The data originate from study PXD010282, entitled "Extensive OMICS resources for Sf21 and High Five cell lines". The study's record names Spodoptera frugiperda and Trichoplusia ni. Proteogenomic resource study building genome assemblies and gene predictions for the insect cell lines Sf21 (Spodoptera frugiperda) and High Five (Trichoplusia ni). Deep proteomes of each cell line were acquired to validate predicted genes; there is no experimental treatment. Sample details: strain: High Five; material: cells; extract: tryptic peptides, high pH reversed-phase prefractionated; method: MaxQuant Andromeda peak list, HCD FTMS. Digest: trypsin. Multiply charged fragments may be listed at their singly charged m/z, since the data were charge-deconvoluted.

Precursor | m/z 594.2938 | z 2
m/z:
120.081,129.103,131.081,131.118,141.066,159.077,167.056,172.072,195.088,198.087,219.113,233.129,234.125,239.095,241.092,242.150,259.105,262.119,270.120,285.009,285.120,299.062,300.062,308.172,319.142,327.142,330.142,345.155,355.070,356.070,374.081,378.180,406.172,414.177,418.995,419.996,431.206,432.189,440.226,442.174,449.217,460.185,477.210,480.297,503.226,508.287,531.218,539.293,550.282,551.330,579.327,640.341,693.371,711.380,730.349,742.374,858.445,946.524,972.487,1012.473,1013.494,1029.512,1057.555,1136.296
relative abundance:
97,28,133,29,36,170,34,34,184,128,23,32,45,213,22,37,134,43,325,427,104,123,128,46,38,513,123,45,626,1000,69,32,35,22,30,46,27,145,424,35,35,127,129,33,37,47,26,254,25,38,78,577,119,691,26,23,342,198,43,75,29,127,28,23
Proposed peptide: ASGNFATVIGHN, 99%
Modified residues: none
Molecular formula: C51H78N16O17
Calculated mass: 1186.5731 Da
Error: -0.0 ppm
Explained intensity: 57%
Source protein: Large ribosomal subunit protein uL2 (RpL8, Q95V39)
Taxon: Spodoptera frugiperda
Cleavage: one end was not made by the enzyme
Fragment matches: Imm-F 120.081 | a2 131.081 | b2-H2O 141.066 | b2 159.077 | internal GN 172.072 | internal GH 195.088 | b3-H2O 198.087 | internal FA 219.113 | internal NF-CO 234.125 | internal SGN-H2O 241.092 | internal SGN 259.105 | internal NF 262.119 | y2 270.120 | internal IGH 308.172 | internal GNF 319.142 | y3 327.142 | b4 330.142 | internal SGNF 406.172 | y4 440.226 | a5 449.217 | b5-NH3 460.185 | b5 477.210 | b6-NH3 531.218 | y5 539.293 | y6 640.341 | y7-H2O 693.371 | y7 711.380 | b8-H2O 730.349 | y8 858.445 | y9 972.487 | y10 1029.512